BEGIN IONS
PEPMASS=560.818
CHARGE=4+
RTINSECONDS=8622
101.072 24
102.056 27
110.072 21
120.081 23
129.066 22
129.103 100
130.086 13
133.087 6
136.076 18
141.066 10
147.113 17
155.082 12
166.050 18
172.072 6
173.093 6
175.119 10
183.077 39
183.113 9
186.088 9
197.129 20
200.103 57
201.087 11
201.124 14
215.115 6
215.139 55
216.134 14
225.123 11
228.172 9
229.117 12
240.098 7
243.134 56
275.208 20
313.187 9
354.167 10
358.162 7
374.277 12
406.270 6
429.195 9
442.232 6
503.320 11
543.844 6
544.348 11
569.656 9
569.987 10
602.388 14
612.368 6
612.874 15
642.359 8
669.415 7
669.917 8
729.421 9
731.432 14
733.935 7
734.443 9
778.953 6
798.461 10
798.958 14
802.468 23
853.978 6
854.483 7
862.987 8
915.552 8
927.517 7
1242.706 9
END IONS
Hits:
- AQLELEVSKAQQLAEVEVKK	0.99
Calculated monoisotopic mass: 2239.2424 Da | Cleavages seen: 14 of 19 | Protein: Major vault protein (MVP, Q14764) | Protein positions: 775-794 | Taxon: Homo sapiens | Observed mass: 2239.243 Da | Stretches of unproven order: A1-Q2, L5-E6, S8-K9, A10-Q12
Annotation: y1 (147.113); y2 (275.208); y3 (374.277); y4 (503.320); y5 (602.388); y6 (731.432); y7 (802.468); y8 (915.552); y11 (1242.706); y13++ (729.421); y14++ (778.953); b2 (200.103); b3 (313.187); b4 (442.232); y1-H2O (129.103); y1-NH3 (130.086); b2-NH3 (183.077); internal EVE (358.162); internal AEVE (429.195); imm. Q (101.072); imm. E (102.056)

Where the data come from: Sample species: Homo sapiens. Recorded for this sample: material: peripheral blood mononuclear cells; treatment: inflammatory stimulation; extract: cytoplasmic protein fraction; method: Q Exactive, shotgun LC-MS/MS. Digested with trypsin. Which fragmentation method? HCD.